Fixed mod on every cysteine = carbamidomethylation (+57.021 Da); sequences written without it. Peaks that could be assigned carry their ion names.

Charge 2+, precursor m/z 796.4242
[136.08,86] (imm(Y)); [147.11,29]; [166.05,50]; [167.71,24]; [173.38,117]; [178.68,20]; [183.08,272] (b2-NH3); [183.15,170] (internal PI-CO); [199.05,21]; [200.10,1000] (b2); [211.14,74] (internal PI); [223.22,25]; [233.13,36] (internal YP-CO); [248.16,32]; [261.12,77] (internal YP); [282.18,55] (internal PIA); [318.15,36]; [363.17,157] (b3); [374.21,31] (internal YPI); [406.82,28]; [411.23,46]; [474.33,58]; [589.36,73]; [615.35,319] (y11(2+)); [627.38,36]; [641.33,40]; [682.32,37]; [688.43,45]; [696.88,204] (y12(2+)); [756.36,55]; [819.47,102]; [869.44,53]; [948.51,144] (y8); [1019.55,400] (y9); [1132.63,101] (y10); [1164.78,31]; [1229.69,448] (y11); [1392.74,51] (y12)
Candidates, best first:
1) AQYPIADLVKMLTE	0.90
Mods: none; Formula: C72H118N16O22S; Monoisotopic mass: 1590.8327 Da; Bonds covered: 5 of 13; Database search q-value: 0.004; Precursor neutral mass: 1590.834 Da; Termini: one end was not made by the enzyme; Order taken from the database: A1-Q2, D7-E14

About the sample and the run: The peptides result from digestion with trypsin. Peptides were fragmented with HCD and the spectra were recorded on LTQ Orbitrap Velos.